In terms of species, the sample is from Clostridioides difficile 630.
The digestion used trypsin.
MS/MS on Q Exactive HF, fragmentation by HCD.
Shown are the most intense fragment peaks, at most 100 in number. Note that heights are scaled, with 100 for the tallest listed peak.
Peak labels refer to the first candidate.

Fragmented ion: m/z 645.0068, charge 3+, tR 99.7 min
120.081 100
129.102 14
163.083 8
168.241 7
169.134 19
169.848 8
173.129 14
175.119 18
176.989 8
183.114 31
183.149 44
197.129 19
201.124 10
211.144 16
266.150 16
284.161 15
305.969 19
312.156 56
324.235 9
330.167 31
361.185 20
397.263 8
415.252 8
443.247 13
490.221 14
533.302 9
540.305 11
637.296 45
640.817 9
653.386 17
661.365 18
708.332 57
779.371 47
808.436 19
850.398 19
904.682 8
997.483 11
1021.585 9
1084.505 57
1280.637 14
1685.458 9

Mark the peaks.
imm. F at 120.081; y(6) at 708.332; y(10) at 1084.505; b(3)-H2O at 312.156; y(7) at 779.371; y(5) at 637.296; int IP-CO at 183.149; b(2)-H2O at 183.114; b(3) at 330.167; y(3) at 361.185; int PV-CO at 169.134; int PV at 197.129; y(8) at 850.398; y(1) at 175.119; b(6) at 653.386; int IP at 211.144; int PVS-H2O at 266.150; int PVS at 284.161; y(12) at 1280.637; a(2) at 173.129; y(4) at 490.221; b(4) at 443.247; y(9) at 997.483; b(5) at 540.305; b(2) at 201.124; y(12) 2+ at 640.817; a(4) at 415.252

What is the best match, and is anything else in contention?
- VTEIPIPVSFAAAFEGER | very high

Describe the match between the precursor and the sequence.
By calculation the m/z is 645.0070, which means an error of -0.4 ppm.

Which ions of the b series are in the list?
b2, b3, b4, b5 and b6.

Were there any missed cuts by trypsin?
None were missed.

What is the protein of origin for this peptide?
CO-methylating acetyl-CoA synthase (CD630_07280, Q189S5), residues 292 to 309.